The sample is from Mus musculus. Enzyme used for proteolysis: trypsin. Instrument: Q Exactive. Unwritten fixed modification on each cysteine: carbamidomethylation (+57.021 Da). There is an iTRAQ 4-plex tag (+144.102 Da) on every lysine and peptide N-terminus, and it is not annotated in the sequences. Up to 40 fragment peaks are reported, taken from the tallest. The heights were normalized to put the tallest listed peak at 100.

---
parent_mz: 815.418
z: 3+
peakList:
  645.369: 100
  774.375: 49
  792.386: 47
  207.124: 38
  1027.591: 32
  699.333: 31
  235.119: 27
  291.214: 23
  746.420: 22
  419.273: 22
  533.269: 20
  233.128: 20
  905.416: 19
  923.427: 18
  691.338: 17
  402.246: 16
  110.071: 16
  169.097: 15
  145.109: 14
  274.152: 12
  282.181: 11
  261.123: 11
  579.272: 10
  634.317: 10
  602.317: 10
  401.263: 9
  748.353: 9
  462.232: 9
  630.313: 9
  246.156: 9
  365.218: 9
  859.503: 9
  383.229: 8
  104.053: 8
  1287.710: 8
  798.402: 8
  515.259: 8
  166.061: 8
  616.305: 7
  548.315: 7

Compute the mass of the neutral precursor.
From (m/z − 1.00728) × 3 we get 2443.232 Da.

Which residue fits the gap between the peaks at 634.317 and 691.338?
A difference of 57.021 is observed; it matches glycine (G), residue mass 57.021.

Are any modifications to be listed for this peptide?
No modification to report.

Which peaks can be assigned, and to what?
291.214,y1+
419.273,y2+
548.315,y3+
645.369,y4+
746.420,y5+
859.503,y6+
1027.591,y8+
1287.710,y10+
274.152,b1+
462.232,b3+
533.269,b4+
634.317,b5+
691.338,b6+
792.386,b7+
923.427,b8+
579.272,b10++
401.263,y2-H2O+
402.246,y2-NH3+
515.259,b4-H2O+
616.305,b5-H2O+
774.375,b7-H2O+
905.416,b8-H2O+
246.156,a1+
169.097,internal-PA
207.124,internal-PH-CO
233.128,internal-PY-CO
235.119,internal-PH
261.123,internal-PY
282.181,internal-PAL
383.229,internal-PALT
104.053,Imm-M
110.071,Imm-H
145.109,tag ion

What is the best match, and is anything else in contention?
ESTATGTMPHPYPALTPEQK
Assignment confidence: confident

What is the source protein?
Fructose-bisphosphate aldolase (Aldoa, A6ZI44), residues 48 to 67.

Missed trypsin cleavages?
Count: 0.